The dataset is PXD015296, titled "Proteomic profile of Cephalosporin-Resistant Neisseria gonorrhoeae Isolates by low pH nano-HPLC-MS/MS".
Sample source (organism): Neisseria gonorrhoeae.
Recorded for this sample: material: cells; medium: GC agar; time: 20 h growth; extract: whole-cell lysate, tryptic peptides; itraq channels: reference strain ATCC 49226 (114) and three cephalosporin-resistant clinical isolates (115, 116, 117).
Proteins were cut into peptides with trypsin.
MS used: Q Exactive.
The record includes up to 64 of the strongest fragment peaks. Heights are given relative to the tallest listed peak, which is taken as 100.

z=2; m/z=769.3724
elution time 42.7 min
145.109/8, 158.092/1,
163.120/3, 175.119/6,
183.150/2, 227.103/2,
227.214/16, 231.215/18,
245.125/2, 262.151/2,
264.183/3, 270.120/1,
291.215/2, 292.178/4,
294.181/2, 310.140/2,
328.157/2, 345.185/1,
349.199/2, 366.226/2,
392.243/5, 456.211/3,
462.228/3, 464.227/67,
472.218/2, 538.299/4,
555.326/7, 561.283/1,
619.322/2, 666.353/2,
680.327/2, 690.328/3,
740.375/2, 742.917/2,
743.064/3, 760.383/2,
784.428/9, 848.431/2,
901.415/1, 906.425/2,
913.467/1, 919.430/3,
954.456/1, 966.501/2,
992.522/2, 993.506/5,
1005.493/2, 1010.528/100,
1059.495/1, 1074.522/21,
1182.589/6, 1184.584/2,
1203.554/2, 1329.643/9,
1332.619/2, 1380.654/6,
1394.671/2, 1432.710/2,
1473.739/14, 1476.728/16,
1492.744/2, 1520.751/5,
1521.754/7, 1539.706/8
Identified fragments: 175.119 y1 +R, 262.151 y2 +S, 619.322 y5 +PIM[Oxidation], 848.431 y7 +TQ, 1074.522 y9 +PE, 292.178 b1 +[iTRAQ4plex]-F, 349.199 b2 +G, 464.227 b3 +D, 561.283 b4 +P, 690.328 b5 +E, 919.430 b7 +TQ, 158.092 y1-17, 245.125 y2-17, 555.326 y5-64, 784.428 y7-64, 1010.528 y9-64, 901.415 b7-18, 264.183 a1, 456.211 PETQ internal, 145.109 tag ion
Candidates:
- [iTRAQ4plex]-FGDPETQPIM[Oxidation]SR | almost certain, 99%
Mods: an iTRAQ 4-plex tag on the N-terminus and oxidation on M10; Elemental formula: C63[13C]3H104N17[15N]O22S; Intensity explained: 58%; Backbone bonds with an ion: 8 of 11; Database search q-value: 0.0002; Order taken from the database: T6-Q7, P8-M10